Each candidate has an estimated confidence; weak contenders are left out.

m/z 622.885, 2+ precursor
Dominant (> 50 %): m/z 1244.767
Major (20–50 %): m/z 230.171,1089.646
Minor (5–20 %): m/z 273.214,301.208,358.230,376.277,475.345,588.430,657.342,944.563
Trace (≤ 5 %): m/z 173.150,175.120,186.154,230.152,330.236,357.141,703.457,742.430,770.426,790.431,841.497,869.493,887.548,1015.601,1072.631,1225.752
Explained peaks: 1244.767 parent; 230.171 cleaved tag; 657.342 b5; 376.277 y1; 588.430 y3; 301.208 b1; 944.563 y7; 358.230 b2; 273.214 a1; 475.345 y2; 770.426 b6; 869.493 b7; 887.548 y6; 841.497 a7; 330.236 a2; 703.457 y4; 742.430 a6; 357.141 GPSD internal
Potential peptides:
1) (tmt)-AGPSDIVK(tmt) (confidence 0.99)
Modifications: a TMT 6/10/11-plex tag on the N-terminus and a TMT 6/10/11-plex tag on K8; Chemical formula: C50[13C]8H99N11[15N]2O16; Monoisotopic mass: 1243.7542 Da; Explained intensity: 79%; Bond coverage: 6 of 7; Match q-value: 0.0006; Protein match: ABC-type transporter, periplasmic component (H16_A2383, Q0K943); Residues: 266-273; Organism: Cupriavidus necator; Precursor neutral mass: 1243.755 Da

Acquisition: Source species: Cupriavidus necator H16. Sample conditions: strain: H16; material: cells. Protein cleavage by trypsin. Spectrometer: Q Exactive. Multiply charged fragments may be listed at their singly charged m/z, since the data were charge-deconvoluted.